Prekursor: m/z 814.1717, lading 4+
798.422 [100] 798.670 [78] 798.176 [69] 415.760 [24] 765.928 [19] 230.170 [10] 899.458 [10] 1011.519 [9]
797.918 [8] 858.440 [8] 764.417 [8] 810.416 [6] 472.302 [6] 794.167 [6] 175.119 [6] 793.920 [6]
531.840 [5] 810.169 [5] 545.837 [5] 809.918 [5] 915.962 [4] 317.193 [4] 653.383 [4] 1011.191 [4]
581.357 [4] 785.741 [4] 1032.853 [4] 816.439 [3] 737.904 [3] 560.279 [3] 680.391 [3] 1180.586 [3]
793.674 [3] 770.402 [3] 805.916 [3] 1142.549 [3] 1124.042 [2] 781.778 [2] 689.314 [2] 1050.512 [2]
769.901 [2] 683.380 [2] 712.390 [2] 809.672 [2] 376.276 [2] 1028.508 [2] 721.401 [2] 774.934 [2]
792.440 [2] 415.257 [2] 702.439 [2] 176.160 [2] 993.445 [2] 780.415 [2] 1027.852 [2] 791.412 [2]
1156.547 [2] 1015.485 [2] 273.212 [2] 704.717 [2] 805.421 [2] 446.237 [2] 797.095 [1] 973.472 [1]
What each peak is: y(1) (175.119) | whole tag (230.170) | y(3) (317.193) | b(3)^2 (415.760) | y(4) (446.237) | b(4)^2 (472.302) | b(5)^2 (545.837) | y(5) (560.279) | b(6)^2 (581.357) | y(6) (689.314) | b(12)^3 (704.717) | b(8)^2 (712.390) | b(9)^2 (769.901) | b(9)^2 13C (770.402) | b(14)^3 (785.741) | precursor-CH4SO^4 (798.176) | precursor-CH4SO^4 13C (798.422) | precursor-CH4SO^4 13C2 (798.670) | precursor-H2O^4 (809.672) | precursor-NH3^4 (809.918) | precursor-NH3^4 13C (810.169) | precursor-NH3^4 13C2 (810.416) | y(13)^2 (858.440) | y(8) (899.458) | y(14)^2 (915.962) | y(15)^2 (973.472) | y(9) (1028.508) | y(10) (1142.549)
Best hit: [TMT6plex]-QK[TMT6plex]DIFAM[Oxidation]DDK[TMT6plex]SENEPIENEAAR (0.99)
Modified residues: a TMT 6/10/11-plex tag on the N-terminus, a TMT 6/10/11-plex tag on K2, oxidation on M7 and a TMT 6/10/11-plex tag on K10; Calculated monoisotopic mass: 3252.6541 Da; Mass error: +1.1 ppm; Matched intensity: 75%; Backbone bonds with an ion: 15 of 21; From protein: Succinate--CoA ligase [GDP-forming] subunit beta, mitochondrial (Suclg2, Q9Z2I8); Observed mass: 3252.658 Da

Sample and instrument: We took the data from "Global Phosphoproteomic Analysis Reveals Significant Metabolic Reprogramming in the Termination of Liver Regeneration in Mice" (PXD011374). The sample under study is from Mus musculus. Recorded for this sample: material: liver; extract: phosphopeptides (IMAC enrichment). enzyme=trypsin. The measurements used Q Exactive Plus as the mass spectrometer and HCD for fragmentation.